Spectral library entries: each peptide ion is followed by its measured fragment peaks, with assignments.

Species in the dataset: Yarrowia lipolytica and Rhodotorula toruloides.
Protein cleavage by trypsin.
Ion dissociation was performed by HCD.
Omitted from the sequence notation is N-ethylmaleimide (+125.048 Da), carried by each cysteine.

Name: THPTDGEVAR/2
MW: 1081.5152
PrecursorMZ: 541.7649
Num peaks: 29
110.07 2 imm H
148.22 3
148.23 2
148.24 1
166.06 3
167.09 6
175.12 2 y1+
178.06 1
178.32 2
195.09 14
204.08 2
211.12 6 a2+
221.10 2 b2-H2O+
222.09 8
239.11 49 b2+
345.22 1 y3+
422.71 7 y8++
448.75 1
481.75 2
481.84 2
482.23 1 y9-H2O++
491.24 4 y9++
531.29 6 y5+
532.28 1
532.76 2 parent-H2O++
646.33 1
747.36 3 y7+
826.41 4 y8-H2O+
844.42 100 y8+
Confidence: 0.99

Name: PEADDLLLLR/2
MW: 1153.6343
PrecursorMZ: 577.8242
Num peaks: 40
136.08 24
143.12 7
169.13 4
171.11 9
173.13 17
175.12 12 y1+
178.32 3
199.11 46 a2+
200.14 5
201.12 16
227.10 46 b2+
228.13 4
235.14 10
263.14 11
288.20 6 y2+
298.14 14 b3+
316.15 4
319.17 4
364.19 21
378.17 52
401.29 9 y3+
413.17 9 b4+
428.29 3
436.23 17
463.26 4
492.77 8
514.37 11 y4+
528.19 7 b5+
568.82 7 parent-H2O++
627.46 23 y5+
675.34 8
699.44 3
742.48 22 y6+
857.51 25 y7+
871.46 31
927.55 6
928.55 100 y8+
984.54 4
1039.58 7 y9-H2O+
1057.59 60 y9+
Confidence: 0.99

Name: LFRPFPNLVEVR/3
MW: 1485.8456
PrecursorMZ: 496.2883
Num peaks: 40
120.08 8 imm F
175.12 12 y1+
212.10 13 PN internal
217.13 7 PF-CO internal
233.16 10 a2+
245.13 6 PF internal
251.65 6 y4++
274.19 43 y2+
280.17 8
317.20 21
379.23 9
379.72 11 b6++
385.22 7 y3-H2O+
403.23 100 y3+
413.74 16 y7++
414.24 7
417.26 12 b3+
436.74 16 b7++
470.77 27
479.29 12
493.29 14 b8++
502.30 98 y4+
520.31 32
605.34 6 y10-NH3++
613.85 20 y10++
615.38 35 y5+
633.39 17 a5+
661.38 94 b5+
678.87 12 y11-NH3++
687.39 26 y11++
712.40 5 y6-NH3+
729.43 30 y6+
740.39 10
741.43 6
826.48 9 y7+
844.48 5 a7+
872.48 79 b7+
957.56 9 a8+
968.53 7 b8-NH3+
985.56 21 b8+
Confidence: 0.99